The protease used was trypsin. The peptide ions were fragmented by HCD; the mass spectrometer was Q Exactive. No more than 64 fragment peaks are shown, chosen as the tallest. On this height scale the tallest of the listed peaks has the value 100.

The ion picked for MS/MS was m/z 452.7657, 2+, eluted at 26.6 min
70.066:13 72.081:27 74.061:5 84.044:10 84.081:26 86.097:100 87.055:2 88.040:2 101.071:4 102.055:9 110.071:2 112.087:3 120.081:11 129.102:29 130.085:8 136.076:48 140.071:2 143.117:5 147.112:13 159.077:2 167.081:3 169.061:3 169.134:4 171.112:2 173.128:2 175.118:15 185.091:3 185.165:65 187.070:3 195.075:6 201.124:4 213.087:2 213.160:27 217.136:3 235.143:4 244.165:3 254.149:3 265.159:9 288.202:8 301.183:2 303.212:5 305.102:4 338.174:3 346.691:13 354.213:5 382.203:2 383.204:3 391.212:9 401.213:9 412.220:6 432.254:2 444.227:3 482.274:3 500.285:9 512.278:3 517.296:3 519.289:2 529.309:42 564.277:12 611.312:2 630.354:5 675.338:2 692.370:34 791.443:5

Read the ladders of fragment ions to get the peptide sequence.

With m/z 452.7657 and charge 2+, the precursor has a neutral mass of 903.517 Da.

y ions: C-terminus first, starting mass water plus a proton (19.018):
y1 147.112: +128.094 = K
y2 303.212: +156.100 = R
y3 432.254: +129.042 = E
y4 529.309: +97.055 = P
y5 692.370: +163.061 = Y
y6 791.443: +99.073 = V
Whole peptide (MH+) minus the last y ion: 113.08 = L/I

The matching sequence is LVYPERK, which has a calculated mass of 903.518 Da. Note that the steps do not separate L from I.

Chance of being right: 0.99
Fragment annotation:
- 147.112: y1
- 303.212: y2
- 432.254: y3
- 529.309: y4
- 265.159: y4(2+)
- 692.370: y5
- 346.691: y5(2+)
- 791.443: y6
- 213.160: b2
- 129.102: y1-18
- 130.085: y1-17
- 512.278: y4-17
- 675.338: y5-17
- 338.174: y5-17(2+)
- 185.165: a2
- 383.204: internal PER
- 70.066: imm P
- 72.081: imm V
- 84.044: imm E-18
- 84.081: imm K-17
- 86.097: imm L/I
- 102.055: imm E
- 112.087: imm R-17
- 136.076: imm Y